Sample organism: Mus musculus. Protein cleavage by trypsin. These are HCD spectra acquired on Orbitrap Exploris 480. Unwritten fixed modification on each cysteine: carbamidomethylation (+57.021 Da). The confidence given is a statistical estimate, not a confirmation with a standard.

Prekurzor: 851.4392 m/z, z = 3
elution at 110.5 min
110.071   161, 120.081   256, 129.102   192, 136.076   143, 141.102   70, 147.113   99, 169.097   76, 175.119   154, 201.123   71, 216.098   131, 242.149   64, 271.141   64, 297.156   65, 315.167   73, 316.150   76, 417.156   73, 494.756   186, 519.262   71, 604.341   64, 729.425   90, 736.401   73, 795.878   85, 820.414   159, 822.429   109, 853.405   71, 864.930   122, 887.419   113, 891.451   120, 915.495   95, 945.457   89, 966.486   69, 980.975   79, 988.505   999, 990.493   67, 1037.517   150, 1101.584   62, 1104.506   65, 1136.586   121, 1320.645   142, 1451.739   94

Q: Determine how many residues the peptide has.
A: Residue count: 23.

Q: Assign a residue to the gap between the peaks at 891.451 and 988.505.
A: The gap comes to 97.054. The residue that fits is proline (P), residue mass 97.053.

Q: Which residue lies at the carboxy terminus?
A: Arginine, written R.

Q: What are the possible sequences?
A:
* NTVLCQHLAVLSDIPASEQLTSR (0.99)

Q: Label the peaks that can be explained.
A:
110.071 imm(H)
141.102 internal PA-CO
169.097 internal PA
175.119 y_1
201.123 internal TV
216.098 b_2
242.149 internal QL
297.156 b_3-H2O
315.167 b_3
316.150 internal LSD
494.756 y_9++
519.262 b_9++
604.341 y_5
820.414 y_7
822.429 b_15-H2O++
853.405 b_7
891.451 y_8
966.486 b_8
988.505 y_9
1037.517 b_9
1101.584 y_10
1136.586 b_10
1451.739 b_13